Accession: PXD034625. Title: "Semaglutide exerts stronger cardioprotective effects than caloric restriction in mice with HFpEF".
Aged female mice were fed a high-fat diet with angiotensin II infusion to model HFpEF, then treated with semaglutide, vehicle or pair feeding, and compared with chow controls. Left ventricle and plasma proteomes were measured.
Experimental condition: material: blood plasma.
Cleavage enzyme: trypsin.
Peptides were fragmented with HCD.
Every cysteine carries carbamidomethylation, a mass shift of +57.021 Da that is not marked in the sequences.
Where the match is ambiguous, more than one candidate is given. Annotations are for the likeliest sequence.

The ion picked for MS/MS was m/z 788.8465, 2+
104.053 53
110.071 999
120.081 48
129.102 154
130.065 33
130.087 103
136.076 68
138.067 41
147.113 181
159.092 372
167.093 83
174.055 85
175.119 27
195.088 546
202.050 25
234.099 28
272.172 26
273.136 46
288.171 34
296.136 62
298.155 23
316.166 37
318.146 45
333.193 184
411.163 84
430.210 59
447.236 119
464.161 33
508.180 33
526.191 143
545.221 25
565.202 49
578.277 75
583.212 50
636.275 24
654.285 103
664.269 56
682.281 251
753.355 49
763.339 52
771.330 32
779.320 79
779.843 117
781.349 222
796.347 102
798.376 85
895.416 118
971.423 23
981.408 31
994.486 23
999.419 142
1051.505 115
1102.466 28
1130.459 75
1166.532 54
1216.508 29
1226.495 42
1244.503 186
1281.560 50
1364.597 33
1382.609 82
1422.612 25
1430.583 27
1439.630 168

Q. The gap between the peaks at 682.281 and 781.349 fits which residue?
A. Between the peaks lies a gap of 99.068, matching valine (V), for which the residue mass is 99.068.

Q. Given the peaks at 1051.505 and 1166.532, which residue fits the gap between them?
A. Observed difference: 115.027. Matching residue: aspartate (D). Residue mass: 115.027.

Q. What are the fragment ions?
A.
mz,ion
147.113,y1 +K
333.193,y2 +W
447.236,y3 +N
578.277,y4 +M
796.347,y5 +W(diox)
895.416,y6 +V
994.486,y7 +V
1051.505,y8 +G
1166.532,y9 +D
1281.560,y10 +D
1382.609,y11 +T
1439.630,y12 +G
195.088,b2 +HG
296.136,b3 +T
411.163,b4 +D
526.191,b5 +D
583.212,b6 +G
682.281,b7 +V
781.349,b8 +V
999.419,b9 +W(diox)
1130.459,b10 +M
1244.503,b11 +N
1430.583,b12 +W
129.102,y1-18
130.087,y1-17
316.166,y2-17
430.210,y3-17
779.320,y5-17
1364.597,y11-18
1422.612,y12-17
508.180,b5-18
565.202,b6-18
664.269,b7-18
763.339,b8-18
981.408,b9-18
1226.495,b11-18
167.093,a2
654.285,a7
753.355,a8
971.423,a9
1102.466,a10
1216.508,a11
779.843,p-18^2
318.146,internal VW(diox)
464.161,internal W(diox)MN
104.053,immonium M
110.071,immonium H
159.092,immonium W

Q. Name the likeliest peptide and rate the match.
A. HGTDDGVVW(diox)MNWK - 0.90

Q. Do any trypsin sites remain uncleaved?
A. Missed cleavages: none.

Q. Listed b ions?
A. b2, b3, b4, b5, b6, b7, b8, b9, b10, b11 and b12.

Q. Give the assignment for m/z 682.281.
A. That's b7 at m/z 682.281, in other words the first 7 residues (HGTDDGV), charge 1+.